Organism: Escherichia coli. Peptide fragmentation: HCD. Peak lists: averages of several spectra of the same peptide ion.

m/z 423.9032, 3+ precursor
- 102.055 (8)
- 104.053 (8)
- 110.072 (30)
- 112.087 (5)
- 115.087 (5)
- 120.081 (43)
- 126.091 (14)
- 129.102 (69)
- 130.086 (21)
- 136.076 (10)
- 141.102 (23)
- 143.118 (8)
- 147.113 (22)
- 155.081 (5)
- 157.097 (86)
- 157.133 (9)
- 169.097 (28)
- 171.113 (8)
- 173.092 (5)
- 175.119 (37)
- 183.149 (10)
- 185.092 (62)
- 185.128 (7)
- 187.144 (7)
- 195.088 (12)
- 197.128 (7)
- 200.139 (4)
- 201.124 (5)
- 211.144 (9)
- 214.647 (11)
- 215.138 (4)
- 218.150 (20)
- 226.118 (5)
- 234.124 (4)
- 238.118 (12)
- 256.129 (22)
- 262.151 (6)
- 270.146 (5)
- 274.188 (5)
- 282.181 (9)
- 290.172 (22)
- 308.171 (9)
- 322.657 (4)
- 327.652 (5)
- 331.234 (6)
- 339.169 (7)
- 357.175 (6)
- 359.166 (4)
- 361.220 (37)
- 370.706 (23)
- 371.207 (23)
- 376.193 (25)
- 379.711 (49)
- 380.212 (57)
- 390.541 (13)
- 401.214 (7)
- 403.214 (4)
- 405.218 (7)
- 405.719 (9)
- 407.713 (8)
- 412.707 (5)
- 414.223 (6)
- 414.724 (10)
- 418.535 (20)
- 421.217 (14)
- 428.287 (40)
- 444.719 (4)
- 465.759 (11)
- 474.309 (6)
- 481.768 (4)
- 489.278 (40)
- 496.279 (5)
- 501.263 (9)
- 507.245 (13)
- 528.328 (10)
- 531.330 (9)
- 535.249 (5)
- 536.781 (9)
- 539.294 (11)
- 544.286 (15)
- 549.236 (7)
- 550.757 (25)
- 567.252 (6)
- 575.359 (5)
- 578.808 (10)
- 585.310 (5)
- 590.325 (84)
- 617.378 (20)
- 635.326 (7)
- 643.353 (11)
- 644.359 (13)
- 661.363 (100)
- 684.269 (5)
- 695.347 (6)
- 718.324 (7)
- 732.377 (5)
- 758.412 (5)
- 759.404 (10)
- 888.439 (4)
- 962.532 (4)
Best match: LGHSGDKFPLAK (99%)
Calculated mass: 1268.6877 Da | Cleavages seen: 9 of 11 | Order not shown by the fragments: S4-D6
Annotated peaks: 110.072 -> immonium H, 120.081 -> immonium F, 129.102 -> y1-H2O+, 130.086 -> y1-NH3+, 143.118 -> a2+, 147.113 -> y1+, 171.113 -> b2+, 200.139 -> y2-H2O+, 201.124 -> y2-NH3+, 214.647 -> y4++, 218.150 -> y2+, 308.171 -> b3+, 331.234 -> y3+, 339.169 -> b7-H2O++, 412.707 -> b8-H2O++, 428.287 -> y4+, 481.768 -> y9++, 549.236 -> b6-H2O+, 567.252 -> b6+, 575.359 -> y5+, 578.808 -> y11++, 695.347 -> b7+, 962.532 -> y9+